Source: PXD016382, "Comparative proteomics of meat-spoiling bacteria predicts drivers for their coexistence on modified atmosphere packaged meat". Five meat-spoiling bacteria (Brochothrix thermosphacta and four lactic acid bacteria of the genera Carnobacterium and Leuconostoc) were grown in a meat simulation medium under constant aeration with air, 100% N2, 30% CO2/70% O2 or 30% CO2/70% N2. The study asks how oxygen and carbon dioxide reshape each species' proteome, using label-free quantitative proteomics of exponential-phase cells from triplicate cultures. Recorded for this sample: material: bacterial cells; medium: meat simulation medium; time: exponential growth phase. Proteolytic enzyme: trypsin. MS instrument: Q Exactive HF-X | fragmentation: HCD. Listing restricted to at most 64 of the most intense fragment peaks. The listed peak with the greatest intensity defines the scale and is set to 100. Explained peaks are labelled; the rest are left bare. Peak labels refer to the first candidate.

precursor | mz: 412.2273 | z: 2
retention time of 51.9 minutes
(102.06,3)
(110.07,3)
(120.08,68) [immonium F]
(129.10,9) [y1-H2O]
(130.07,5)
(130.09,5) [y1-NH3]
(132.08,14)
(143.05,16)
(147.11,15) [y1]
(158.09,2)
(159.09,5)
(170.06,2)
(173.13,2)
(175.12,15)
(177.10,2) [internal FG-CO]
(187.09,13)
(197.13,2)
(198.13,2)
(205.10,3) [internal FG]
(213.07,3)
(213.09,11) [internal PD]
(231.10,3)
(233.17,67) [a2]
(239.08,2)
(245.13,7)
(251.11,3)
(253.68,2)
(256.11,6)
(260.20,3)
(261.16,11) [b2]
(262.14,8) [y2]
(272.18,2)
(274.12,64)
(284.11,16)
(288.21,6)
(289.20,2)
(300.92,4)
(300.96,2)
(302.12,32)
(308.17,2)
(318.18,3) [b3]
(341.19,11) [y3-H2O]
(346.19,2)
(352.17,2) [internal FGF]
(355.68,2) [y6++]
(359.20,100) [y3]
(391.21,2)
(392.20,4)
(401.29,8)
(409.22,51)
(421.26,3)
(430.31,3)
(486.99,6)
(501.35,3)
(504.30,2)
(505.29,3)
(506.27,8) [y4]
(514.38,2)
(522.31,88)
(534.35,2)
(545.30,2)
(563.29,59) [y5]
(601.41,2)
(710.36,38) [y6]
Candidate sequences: {"LFGFPDK": 0.99}
PTMs: none
Elemental formula: C41H58N8O10
Calculated mass: 822.4276 Da
Intensity explained: 50%
Bond coverage: 6 of 6
Measured neutral mass: 822.440 Da
Order taken from the database: none
Likely also present: GLHLLAEAGLIK, 3+, precursor 412.26. Ions: y2 260.20, b3 308.17, b4 421.26, y4 430.31, y5 501.35, b5 534.35